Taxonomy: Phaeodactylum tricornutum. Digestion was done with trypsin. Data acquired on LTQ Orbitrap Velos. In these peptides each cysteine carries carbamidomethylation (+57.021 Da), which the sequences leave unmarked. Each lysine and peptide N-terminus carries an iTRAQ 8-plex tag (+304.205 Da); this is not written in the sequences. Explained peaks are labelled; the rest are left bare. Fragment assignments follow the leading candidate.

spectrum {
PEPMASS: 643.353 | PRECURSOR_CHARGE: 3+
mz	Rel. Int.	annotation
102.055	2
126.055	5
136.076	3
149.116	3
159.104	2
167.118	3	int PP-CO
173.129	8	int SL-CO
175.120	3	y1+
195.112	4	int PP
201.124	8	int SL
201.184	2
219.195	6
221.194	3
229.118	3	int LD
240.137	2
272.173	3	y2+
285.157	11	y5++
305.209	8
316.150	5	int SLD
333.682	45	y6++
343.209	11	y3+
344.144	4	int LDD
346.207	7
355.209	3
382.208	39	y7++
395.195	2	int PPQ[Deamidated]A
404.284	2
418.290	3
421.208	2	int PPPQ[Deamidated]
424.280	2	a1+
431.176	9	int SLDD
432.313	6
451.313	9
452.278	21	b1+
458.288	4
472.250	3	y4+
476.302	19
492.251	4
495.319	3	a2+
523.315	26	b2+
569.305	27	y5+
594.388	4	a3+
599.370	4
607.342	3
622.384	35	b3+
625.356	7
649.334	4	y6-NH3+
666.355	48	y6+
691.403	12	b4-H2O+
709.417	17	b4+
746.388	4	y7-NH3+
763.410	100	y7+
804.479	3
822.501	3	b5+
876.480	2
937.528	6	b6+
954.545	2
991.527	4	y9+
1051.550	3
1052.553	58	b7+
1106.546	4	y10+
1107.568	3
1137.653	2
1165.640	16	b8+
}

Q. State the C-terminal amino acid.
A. Arginine, symbol R.

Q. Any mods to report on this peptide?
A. Yes, it carries deamidation on Q12.

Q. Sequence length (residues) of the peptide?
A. The peptide has 15 residues.

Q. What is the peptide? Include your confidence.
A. FAVSLDDLPPPQ[Deamidated]APR (prob. 99%)